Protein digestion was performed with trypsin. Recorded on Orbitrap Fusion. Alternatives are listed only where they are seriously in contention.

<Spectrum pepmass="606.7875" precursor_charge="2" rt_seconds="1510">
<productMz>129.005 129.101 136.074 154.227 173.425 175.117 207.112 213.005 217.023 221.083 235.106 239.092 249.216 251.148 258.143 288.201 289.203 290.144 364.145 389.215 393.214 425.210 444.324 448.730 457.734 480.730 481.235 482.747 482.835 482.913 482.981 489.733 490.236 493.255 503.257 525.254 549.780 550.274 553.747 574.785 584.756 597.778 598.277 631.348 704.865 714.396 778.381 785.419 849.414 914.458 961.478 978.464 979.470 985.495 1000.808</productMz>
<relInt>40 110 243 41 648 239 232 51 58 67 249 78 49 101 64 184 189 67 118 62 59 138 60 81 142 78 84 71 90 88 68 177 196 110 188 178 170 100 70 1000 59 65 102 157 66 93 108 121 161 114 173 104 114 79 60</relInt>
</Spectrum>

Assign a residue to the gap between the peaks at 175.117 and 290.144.
The spacing of 115.027 matches aspartate (D), whose residue mass is 115.027.

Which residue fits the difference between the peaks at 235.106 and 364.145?
The residue matching the gap of 129.039 is glutamate (E), residue mass 129.043.

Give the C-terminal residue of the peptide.
Arginine, R.

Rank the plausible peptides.
YAEAM[Oxidation]KNVDR (confidence 0.99)

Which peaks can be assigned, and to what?
136.07 → immonium Y
175.12 → y_1
207.11 → a_2
235.11 → b_2
290.14 → y_2
364.15 → b_3
389.22 → y_3
393.21 → y_7-64^2+
425.21 → y_7^2+
457.73 → y_8-64^2+
480.73 → y_8-18^2+
481.24 → y_8-18^2+ 13C
489.73 → y_8^2+
490.24 → y_8^2+ 13C
493.26 → y_9-64^2+
503.26 → y_4
525.25 → y_9^2+
574.79 → precursor-64^2+
597.78 → precursor-18^2+
598.28 → precursor-17^2+
631.35 → y_5
778.38 → y_6
785.42 → y_7-64
849.41 → y_7
914.46 → y_8-64
978.46 → y_8
979.47 → y_8 13C
985.50 → y_9-64

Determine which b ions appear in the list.
b2 and b3.

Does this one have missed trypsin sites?
The chain stayed uncut after K6, which makes 1.